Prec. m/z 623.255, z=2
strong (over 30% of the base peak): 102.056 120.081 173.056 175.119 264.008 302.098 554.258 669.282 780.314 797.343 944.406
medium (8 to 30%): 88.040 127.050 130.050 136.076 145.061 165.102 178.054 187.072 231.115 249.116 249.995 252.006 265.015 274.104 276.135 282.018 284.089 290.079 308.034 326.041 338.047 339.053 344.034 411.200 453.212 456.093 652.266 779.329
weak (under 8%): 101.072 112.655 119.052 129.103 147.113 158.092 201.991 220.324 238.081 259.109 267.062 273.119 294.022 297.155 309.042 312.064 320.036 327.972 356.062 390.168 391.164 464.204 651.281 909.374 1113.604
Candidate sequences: {"DGEFQDTYDR": "firm, 99%"}
Mods: none
Theoretical neutral mass: 1244.4946 Da
Matched intensity: 67%
Cleavages seen: 7 of 9
Order not shown by the fragments: D1-G2, Y8-D9
Fragment annotation:
y_5 669.282
imm. F 120.081
y_4 554.258
b_3 302.098
y_1 175.119
y_6 797.343
imm. E 102.056
b_2 173.056
y_7 944.406
y_6-NH3 780.314
a_2 145.061
b_3-H2O 284.089
y_3 453.212
int. GE 187.072
int. FQ 276.135
y_6-H2O 779.329
a_3 274.104
y_5-NH3 652.266
imm. Y 136.076
a_1 88.040
y_2-NH3 273.119
y_1-NH3 158.092
imm. Q 101.072
y_6-H2O(2+) 390.168
int. FQD 391.164
y_5-H2O 651.281

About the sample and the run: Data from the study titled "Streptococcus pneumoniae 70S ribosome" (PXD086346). The material is from Streptococcus pneumoniae TIGR4. Conditions of this sample: strain: TIGR4; material: purified 70S ribosome; extract: in-gel trypsin digest, three gel slices. Proteolysis: trypsin. The mass spectrometer used for acquisition was Q Exactive HF.